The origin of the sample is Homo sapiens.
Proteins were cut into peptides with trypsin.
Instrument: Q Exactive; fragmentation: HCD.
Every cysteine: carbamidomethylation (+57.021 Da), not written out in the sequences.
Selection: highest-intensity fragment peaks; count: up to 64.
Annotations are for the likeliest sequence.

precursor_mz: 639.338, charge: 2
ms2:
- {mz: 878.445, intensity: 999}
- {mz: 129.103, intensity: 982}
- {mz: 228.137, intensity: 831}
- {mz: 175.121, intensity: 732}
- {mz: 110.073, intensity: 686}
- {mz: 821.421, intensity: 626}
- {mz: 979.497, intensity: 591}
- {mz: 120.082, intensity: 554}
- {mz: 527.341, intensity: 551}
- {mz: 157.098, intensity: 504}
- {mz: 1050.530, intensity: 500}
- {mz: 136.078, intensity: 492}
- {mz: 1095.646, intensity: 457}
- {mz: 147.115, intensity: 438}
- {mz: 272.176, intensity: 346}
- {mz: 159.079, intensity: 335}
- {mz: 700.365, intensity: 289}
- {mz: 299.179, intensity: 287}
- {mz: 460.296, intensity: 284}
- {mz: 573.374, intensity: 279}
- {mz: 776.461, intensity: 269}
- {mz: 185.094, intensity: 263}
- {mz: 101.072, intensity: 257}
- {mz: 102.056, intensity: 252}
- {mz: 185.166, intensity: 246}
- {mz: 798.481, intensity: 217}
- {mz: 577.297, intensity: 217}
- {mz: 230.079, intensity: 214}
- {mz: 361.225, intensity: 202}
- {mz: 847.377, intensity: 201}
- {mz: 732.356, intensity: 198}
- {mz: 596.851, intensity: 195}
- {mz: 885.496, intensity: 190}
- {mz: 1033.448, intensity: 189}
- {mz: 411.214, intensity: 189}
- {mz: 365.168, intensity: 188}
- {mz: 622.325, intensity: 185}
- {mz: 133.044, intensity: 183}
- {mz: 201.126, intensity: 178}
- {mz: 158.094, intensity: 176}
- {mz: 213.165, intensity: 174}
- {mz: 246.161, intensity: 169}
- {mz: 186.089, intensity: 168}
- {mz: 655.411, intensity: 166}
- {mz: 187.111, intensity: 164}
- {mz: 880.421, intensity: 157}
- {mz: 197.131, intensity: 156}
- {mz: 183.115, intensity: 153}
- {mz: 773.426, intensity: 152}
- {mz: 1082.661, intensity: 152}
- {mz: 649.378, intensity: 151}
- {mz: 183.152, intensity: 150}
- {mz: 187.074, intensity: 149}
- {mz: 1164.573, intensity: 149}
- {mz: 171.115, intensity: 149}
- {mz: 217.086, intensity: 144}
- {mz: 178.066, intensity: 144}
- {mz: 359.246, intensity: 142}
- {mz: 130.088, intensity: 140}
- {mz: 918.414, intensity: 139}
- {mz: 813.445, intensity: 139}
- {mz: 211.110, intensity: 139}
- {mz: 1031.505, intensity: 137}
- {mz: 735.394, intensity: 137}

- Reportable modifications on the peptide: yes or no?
  No, nothing to report.

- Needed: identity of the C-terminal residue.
  Arginine (R).

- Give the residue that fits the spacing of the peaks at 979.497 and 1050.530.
  Subtraction gives 71.033, which matches the residue mass of alanine (A) (71.037).

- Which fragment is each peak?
  175.12 = y1 +R, 361.23 = y3 +SV, 577.30 = y5 +TD, 821.42 = y7 +PF, 411.21 = y7²⁺, 878.45 = y8 +G, 979.50 = y9 +T, 1050.53 = y10 +A, 1164.57 = y11 +N, 228.14 = b2 +IN, 158.09 = y1-NH3, 211.11 = b2-NH3, 120.08 = imm(F)

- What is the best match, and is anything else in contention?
  1) INATGPFTDSVR (0.99)

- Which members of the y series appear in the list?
  y1, y3, y5, y7, y8, y9, y10 and y11.

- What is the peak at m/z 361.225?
  It is y3 at m/z 361.225: the last 3 residues (SVR), charge 1+.

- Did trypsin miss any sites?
  Zero missed sites.

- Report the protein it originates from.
  Glycerol-3-phosphate dehydrogenase, mitochondrial (GPD2, P43304), residues 287 to 298.